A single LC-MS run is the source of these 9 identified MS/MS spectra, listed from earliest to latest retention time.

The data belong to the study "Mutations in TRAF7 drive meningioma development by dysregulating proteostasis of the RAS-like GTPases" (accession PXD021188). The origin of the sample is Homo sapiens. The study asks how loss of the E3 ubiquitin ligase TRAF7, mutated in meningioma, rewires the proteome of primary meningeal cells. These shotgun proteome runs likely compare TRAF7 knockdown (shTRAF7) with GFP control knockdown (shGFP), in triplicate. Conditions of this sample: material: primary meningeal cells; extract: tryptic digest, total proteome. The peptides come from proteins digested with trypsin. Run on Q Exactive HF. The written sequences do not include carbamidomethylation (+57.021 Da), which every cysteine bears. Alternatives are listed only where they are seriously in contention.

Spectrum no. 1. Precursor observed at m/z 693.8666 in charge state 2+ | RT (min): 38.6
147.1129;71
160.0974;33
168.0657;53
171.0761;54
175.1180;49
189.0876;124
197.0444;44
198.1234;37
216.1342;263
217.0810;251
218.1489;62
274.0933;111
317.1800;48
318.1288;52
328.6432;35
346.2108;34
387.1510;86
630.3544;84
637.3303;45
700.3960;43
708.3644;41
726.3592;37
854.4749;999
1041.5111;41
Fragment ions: 147.1129 = y1, 189.0876 = a2, 198.1234 = internal SK-H2O, 216.1342 = internal SK, 217.0810 = b2, 218.1489 = y2, 317.1800 = internal TSK, 318.1288 = b3, 346.2108 = y3, 387.1510 = b4-H2O, 700.3960 = y7, 854.4749 = y9, 1041.5111 = b11
Proposed peptide: SETSKPGPSGLQAK
Match confidence: very high
Calculated monoisotopic mass: 1385.7151 Da; Bonds covered: 7 of 13; Protein: E3 ubiquitin-protein ligase TRIP12 (TRIP12, Q14669)

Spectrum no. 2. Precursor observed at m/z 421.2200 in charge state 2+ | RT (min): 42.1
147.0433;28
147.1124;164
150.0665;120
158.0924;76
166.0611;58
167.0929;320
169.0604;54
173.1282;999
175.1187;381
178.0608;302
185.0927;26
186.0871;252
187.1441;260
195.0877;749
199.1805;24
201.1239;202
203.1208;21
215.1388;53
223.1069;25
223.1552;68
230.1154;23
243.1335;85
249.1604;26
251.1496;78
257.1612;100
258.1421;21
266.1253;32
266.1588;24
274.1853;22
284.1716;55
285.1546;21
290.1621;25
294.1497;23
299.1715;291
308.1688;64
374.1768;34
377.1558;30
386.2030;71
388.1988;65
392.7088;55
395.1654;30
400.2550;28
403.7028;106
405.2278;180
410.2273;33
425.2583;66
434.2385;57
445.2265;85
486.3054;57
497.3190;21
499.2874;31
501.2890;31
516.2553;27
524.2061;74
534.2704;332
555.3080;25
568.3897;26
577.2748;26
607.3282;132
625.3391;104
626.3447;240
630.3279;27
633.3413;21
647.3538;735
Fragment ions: 158.0924 = y1-NH3, 167.0929 = a2, 175.1187 = y1, 195.0877 = b2, 215.1388 = internal LE-CO, 223.1552 = internal HL-CO, 243.1335 = internal LE, 251.1496 = internal HL, 257.1612 = y2-NH3, 274.1853 = y2, 290.1621 = b3-H2O, 308.1688 = b3, 374.1768 = internal LEM, 388.1988 = y3-NH3, 392.7088 = y6 2+, 405.2278 = y3, 516.2553 = y4-H2O, 534.2704 = y4, 630.3279 = y5-NH3, 647.3538 = y5
Proposed peptide: GHLEMVR
Match confidence: very high
Calculated monoisotopic mass: 840.4276 Da; Bonds covered: 6 of 6; Protein: Ankyrin repeat domain-containing protein 17 (ANKRD17, O75179)

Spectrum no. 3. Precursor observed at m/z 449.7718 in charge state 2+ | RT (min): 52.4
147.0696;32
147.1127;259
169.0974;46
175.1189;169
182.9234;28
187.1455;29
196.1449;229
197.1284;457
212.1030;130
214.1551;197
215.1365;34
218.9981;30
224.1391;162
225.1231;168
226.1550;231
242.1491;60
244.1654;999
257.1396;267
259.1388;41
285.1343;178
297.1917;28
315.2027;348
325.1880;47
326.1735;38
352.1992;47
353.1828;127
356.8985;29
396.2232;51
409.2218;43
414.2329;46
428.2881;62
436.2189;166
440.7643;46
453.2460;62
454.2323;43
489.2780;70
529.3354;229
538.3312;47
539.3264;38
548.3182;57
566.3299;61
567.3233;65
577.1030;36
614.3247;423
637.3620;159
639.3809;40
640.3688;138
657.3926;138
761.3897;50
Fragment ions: 147.1127 = y1, 169.0974 = internal AP, 214.1551 = a2, 224.1391 = b2-H2O, 225.1231 = b2-NH3, 226.1550 = y2-H2O, 242.1491 = b2, 244.1654 = y2, 297.1917 = y3-H2O, 315.2027 = y3, 352.1992 = b3-H2O, 353.1828 = b3-NH3, 414.2329 = internal QTLA, 428.2881 = y4, 440.7643 = precursor-H2O 2+, 453.2460 = b4-H2O, 454.2323 = b4-NH3, 529.3354 = y5, 566.3299 = b5-H2O, 637.3620 = b6-H2O, 639.3809 = y6-H2O, 640.3688 = y6-NH3, 657.3926 = y6
Proposed peptide: QLQTLAPK
Match confidence: very high
Calculated monoisotopic mass: 897.5284 Da; Bonds covered: 6 of 7; Protein: 5'-3' exonuclease PLD3 (PLD3, Q8IV08)

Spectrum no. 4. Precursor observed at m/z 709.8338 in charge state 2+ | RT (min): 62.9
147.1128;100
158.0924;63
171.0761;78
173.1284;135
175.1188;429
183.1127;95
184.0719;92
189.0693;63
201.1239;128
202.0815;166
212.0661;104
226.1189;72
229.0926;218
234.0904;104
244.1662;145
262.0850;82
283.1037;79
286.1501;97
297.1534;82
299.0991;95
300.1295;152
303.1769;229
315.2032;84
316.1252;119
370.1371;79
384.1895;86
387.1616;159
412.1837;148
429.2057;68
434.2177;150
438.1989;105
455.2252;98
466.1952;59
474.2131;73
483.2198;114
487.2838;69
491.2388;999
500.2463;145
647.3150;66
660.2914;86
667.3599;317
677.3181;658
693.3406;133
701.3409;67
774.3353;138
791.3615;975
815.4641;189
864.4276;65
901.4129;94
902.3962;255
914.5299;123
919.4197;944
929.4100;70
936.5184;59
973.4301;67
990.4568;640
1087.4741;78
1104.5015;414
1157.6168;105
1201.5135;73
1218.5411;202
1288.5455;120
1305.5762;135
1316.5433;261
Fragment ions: 158.0924 = y1-NH3, 173.1284 = a2, 175.1188 = y1, 183.1127 = b2-H2O, 184.0719 = internal SN-H2O, 189.0693 = internal GM, 201.1239 = b2, 202.0815 = internal SN, 229.0926 = internal NN, 286.1501 = y2-NH3, 297.1534 = b3-H2O, 300.1295 = internal NNA, 303.1769 = y2, 316.1252 = internal SNN, 387.1616 = internal SNNA, 412.1837 = b4-NH3, 429.2057 = b4, 434.2177 = y3, 474.2131 = y4-NH3, 483.2198 = b5-NH3, 491.2388 = y4, 500.2463 = b5, 660.2914 = y5-NH3, 677.3181 = y5, 774.3353 = y6-NH3, 791.3615 = y6, 902.3962 = y7-NH3, 919.4197 = y7, 973.4301 = y8-NH3, 990.4568 = y8, 1087.4741 = y9-NH3, 1104.5015 = y9, 1201.5135 = y10-NH3, 1218.5411 = y10, 1288.5455 = y11-NH3, 1305.5762 = y11
Proposed peptide: LSNNAQNWGMQR
Match confidence: very high
Calculated monoisotopic mass: 1417.6521 Da; Bonds covered: 11 of 11; Protein: Bifunctional 3'-phosphoadenosine 5'-phosphosulfate synthase 1 (PAPSS1, O43252)

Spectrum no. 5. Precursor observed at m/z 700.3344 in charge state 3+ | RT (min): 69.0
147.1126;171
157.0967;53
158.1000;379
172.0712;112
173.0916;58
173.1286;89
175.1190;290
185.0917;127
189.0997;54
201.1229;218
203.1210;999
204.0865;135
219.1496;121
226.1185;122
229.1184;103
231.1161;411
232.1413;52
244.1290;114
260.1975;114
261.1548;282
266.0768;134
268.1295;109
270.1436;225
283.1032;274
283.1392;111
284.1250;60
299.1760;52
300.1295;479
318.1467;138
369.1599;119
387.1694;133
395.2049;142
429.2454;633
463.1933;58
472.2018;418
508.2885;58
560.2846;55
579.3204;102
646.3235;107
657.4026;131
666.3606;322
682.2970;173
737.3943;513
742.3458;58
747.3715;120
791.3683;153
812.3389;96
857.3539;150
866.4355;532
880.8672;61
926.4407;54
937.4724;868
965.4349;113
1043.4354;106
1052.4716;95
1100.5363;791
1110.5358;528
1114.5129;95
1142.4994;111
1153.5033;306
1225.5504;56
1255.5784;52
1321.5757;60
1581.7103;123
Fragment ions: 147.1126 = y1, 203.1210 = a2, 231.1161 = b2, 244.1290 = y2-NH3, 261.1548 = y2, 283.1392 = internal PAN, 284.1250 = internal ADP, 318.1467 = b3, 387.1694 = b4-H2O, 395.2049 = y7 2+, 429.2454 = y4, 472.2018 = internal PSTAD, 560.2846 = y5, 682.2970 = internal PSHQTM, 791.3683 = y15 2+, 926.4407 = y8, 1110.5358 = y10, 1225.5504 = y11, 1581.7103 = y15
Proposed peptide: MVSSLPSTADPSHQTMPANK
Match confidence: very high
Calculated monoisotopic mass: 2097.9823 Da; Bonds covered: 11 of 19; Protein: SPATS2-like protein (SPATS2L, Q9NUQ6)

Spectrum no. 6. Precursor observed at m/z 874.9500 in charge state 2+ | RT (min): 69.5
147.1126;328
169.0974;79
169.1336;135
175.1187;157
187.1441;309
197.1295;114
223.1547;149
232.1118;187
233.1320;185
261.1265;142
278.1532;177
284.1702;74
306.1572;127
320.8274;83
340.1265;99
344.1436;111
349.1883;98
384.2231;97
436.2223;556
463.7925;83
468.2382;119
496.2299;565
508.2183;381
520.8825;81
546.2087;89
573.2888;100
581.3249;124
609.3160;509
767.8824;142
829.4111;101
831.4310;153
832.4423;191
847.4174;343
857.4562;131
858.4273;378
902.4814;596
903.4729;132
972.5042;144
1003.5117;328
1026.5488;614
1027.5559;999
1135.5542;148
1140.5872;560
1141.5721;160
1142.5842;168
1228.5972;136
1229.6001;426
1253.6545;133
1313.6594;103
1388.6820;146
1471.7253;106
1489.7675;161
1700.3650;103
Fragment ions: 147.1126 = y1, 169.0974 = internal PA, 232.1118 = a2, 261.1265 = y2-NH3, 278.1532 = y2, 349.1883 = y3, 436.2223 = y4, 468.2382 = a4, 496.2299 = b4, 609.3160 = b5, 829.4111 = b7-H2O, 847.4174 = b7, 902.4814 = y10, 1003.5117 = y11, 1140.5872 = y12, 1253.6545 = y13, 1313.6594 = b13, 1471.7253 = b15, 1489.7675 = y15
Proposed peptide: CVVHIHTPAGAAVSAMK
Match confidence: very high
Calculated monoisotopic mass: 1747.8862 Da; Bonds covered: 9 of 16; Protein: Alpha-adducin (ADD1, P35611)

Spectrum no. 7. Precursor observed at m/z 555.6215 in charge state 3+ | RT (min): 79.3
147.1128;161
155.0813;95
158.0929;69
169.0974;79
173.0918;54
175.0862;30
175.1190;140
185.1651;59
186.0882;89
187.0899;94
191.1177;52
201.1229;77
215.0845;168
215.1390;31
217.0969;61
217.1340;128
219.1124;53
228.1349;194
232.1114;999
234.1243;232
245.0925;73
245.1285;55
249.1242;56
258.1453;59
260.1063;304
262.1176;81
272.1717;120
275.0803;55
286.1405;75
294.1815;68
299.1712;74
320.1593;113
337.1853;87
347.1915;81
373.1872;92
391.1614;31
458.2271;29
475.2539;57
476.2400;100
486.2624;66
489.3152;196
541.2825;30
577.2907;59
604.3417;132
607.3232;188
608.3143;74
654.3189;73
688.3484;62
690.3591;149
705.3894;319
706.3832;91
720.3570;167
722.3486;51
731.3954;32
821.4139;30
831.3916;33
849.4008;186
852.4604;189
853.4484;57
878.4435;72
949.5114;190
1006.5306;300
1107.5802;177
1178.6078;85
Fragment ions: 147.1128 = y1, 155.0813 = internal GP, 158.0929 = internal NA-CO, 173.0918 = internal AT, 186.0882 = internal NA, 217.1340 = internal PF-CO, 228.1349 = internal IN, 232.1114 = a2, 245.1285 = internal PF, 249.1242 = internal FT, 260.1063 = b2, 299.1712 = internal INA, 373.1872 = b3, 475.2539 = y8 2+, 489.3152 = y4, 604.3417 = y5, 705.3894 = y6, 852.4604 = y7, 949.5114 = y8, 1006.5306 = y9, 1107.5802 = y10, 1178.6078 = y11
Proposed peptide: CVINATGPFTDSVRK
Match confidence: very high
Calculated monoisotopic mass: 1663.8352 Da; Bonds covered: 11 of 14; Protein: Glycerol-3-phosphate dehydrogenase, mitochondrial (GPD2, P43304)

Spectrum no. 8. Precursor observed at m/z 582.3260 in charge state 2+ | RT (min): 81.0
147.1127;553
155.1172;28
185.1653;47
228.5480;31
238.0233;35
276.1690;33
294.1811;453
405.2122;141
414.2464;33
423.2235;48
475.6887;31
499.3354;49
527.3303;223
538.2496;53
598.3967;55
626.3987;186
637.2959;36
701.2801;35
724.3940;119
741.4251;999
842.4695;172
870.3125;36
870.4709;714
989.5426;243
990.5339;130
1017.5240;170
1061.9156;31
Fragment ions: 147.1127 = y1, 276.1690 = y2-H2O, 294.1811 = y2, 405.2122 = y3-H2O, 414.2464 = b4, 423.2235 = y3, 499.3354 = a5, 527.3303 = b5, 538.2496 = y4, 626.3987 = b6, 724.3940 = b7-NH3, 741.4251 = b7, 842.4695 = a8, 870.4709 = b8
Proposed peptide: RLGSLVDEFK
Match confidence: very high
Calculated monoisotopic mass: 1162.6346 Da; Bonds covered: 6 of 9; Protein: X-ray repair cross-complementing protein 6 (XRCC6, P12956)

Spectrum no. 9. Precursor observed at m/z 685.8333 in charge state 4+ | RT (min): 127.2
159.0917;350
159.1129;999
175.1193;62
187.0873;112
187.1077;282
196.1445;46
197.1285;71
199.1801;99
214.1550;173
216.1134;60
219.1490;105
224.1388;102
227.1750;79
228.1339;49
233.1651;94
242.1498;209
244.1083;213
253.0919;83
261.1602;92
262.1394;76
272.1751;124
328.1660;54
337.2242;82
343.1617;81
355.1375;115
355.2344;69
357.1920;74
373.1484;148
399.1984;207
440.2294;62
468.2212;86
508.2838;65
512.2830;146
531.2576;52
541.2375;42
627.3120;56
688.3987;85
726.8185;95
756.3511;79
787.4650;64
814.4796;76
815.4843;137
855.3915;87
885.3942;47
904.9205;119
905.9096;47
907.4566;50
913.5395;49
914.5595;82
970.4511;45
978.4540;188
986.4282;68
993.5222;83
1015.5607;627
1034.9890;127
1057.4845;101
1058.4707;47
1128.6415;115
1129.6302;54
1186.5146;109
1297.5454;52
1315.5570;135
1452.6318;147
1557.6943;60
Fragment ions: 159.0917 = W immonium, 159.1129 = a2, 187.1077 = b2, 199.1801 = internal IL-CO, 216.1134 = internal GW-CO, 227.1750 = internal IL, 233.1651 = internal LF-CO, 244.1083 = internal GW, 253.0919 = internal HD, 261.1602 = internal LF, 262.1394 = y2, 355.1375 = internal EGW-H2O, 357.1920 = internal GWI, 373.1484 = internal EGW, 399.1984 = y3, 512.2830 = y4, 541.2375 = b5-H2O, 627.3120 = y5, 726.8185 = y12 2+, 756.3511 = y6, 855.3915 = y15 2+, 885.3942 = y7, 904.9205 = y16 2+, 978.4540 = y17 2+, 986.4282 = y8, 1034.9890 = y18 2+, 1057.4845 = y9, 1186.5146 = y10, 1297.5454 = y11-H2O, 1315.5570 = y11, 1452.6318 = y12
Proposed peptide: SVEGWILFVTGVHEEATEEDIHDK
Match confidence: very high
Calculated monoisotopic mass: 2739.3028 Da; Bonds covered: 16 of 23; Protein: RNA-binding protein 8A (RBM8A, Q9Y5S9)